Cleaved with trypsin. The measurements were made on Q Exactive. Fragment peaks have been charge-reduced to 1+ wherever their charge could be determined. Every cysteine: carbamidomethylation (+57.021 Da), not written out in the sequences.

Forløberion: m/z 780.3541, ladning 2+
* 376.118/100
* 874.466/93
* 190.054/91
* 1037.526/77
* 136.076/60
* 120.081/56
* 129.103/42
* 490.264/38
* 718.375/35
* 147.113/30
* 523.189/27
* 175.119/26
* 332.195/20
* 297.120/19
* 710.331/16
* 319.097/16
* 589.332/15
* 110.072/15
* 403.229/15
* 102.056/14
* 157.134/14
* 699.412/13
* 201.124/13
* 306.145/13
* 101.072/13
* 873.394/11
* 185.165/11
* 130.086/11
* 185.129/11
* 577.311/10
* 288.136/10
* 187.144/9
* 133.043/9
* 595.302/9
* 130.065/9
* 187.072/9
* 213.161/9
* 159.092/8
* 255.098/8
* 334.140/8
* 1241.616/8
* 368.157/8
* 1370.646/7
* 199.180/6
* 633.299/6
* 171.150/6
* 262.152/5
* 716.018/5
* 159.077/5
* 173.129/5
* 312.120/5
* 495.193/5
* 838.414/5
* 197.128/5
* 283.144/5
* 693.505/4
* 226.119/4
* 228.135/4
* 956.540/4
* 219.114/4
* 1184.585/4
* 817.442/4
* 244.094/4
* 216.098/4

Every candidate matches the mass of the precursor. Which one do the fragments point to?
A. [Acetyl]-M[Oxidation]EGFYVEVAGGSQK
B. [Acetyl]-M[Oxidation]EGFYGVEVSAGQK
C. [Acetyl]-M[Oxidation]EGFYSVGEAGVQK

Option B.

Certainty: confident, 99%
Peak labels:
y1	147.113
y3	332.195
y4	403.229
y5	490.264
y6	589.332
y7	718.375
y8	817.442
y9	874.466
y10	1037.526
y11	1184.585
y12	1241.616
y13	1370.646
b1	190.054
b2	319.097
b3	376.118
b4	523.189
y1-H2O	129.103
y1-NH3	130.086
b2-CH4SO	255.098
b3-CH4SO	312.120
a4	495.193
int. SA	159.077
int. EG	187.072
int. SAG	216.098
int. EGF	334.140
imm(Q)	101.072
imm(E)	102.056
imm(F)	120.081
imm(Y)	136.076